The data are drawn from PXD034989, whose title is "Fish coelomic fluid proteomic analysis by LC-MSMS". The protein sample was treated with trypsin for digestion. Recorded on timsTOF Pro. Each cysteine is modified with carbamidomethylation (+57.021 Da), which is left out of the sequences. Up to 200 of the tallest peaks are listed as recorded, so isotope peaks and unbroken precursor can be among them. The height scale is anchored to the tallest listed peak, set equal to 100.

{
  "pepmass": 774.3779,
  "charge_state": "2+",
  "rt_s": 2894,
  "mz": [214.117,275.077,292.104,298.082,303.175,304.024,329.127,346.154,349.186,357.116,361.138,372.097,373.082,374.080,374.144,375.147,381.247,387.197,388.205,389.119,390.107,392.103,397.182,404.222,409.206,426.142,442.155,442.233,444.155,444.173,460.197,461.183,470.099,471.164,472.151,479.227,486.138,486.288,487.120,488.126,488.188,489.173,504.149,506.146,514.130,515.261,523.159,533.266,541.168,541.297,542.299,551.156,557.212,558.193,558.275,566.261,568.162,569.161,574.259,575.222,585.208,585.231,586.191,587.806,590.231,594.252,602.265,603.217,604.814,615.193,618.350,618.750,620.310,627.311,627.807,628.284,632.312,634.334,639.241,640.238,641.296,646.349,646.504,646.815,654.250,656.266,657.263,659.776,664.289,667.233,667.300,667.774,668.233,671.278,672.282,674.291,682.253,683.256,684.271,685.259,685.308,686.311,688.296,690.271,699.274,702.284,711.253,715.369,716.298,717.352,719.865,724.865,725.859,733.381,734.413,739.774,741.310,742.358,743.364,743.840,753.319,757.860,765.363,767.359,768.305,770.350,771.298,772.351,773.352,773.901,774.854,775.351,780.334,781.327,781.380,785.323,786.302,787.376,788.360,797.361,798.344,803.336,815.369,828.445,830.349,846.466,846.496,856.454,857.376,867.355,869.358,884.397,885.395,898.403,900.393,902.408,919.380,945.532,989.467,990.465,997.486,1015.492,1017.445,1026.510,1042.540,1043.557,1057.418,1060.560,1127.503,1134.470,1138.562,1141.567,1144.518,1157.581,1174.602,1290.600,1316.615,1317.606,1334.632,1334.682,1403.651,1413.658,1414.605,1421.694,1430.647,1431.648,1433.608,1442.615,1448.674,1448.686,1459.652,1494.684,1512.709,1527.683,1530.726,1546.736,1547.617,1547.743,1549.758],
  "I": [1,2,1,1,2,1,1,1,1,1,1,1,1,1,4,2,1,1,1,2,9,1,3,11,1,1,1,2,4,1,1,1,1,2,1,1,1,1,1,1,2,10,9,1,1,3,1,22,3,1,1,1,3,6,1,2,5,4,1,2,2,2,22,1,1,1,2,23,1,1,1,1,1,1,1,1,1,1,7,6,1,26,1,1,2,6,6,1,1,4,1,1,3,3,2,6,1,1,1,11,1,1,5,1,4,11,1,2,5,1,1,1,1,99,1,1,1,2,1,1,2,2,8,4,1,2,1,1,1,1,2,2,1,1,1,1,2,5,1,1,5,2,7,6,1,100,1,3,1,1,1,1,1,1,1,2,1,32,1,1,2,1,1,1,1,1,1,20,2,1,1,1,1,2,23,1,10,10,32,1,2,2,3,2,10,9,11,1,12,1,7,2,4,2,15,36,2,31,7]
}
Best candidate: VNCNDVLSLETQR (prob. 99%)
Ion assignments:
mz,ion
214.12,b2
303.18,y2
346.15,a3
374.14,b3
375.15,b3 iso1
387.20,y3-NH3
389.12,int(NCN)
390.11,int(CND)
404.22,y3
460.20,a4
471.16,b4-NH3
488.19,b4
489.17,int(CNDV)
504.15,int(NCND)
533.27,y4
575.22,a5
585.21,b5-H2O
586.19,b5-NH3
587.81,y10(2+)
603.22,b5
646.35,y5
674.29,a6
684.27,b6-H2O
685.26,b6-NH3
702.28,b6
715.37,y6-H2O
733.38,y6
765.36,precursor-H2O(2+)
787.38,a7
797.36,b7-H2O
798.34,b7-NH3
815.37,b7
846.47,y7
884.40,b8-H2O
902.41,b8
945.53,y8
1015.49,b9
1042.54,y9-H2O
1060.56,y9
1127.50,b10-NH3
1144.52,b10
1157.58,y10-NH3
1174.60,y10
1316.62,y11-H2O
1334.63,y11
1448.67,y12
1547.74,precursor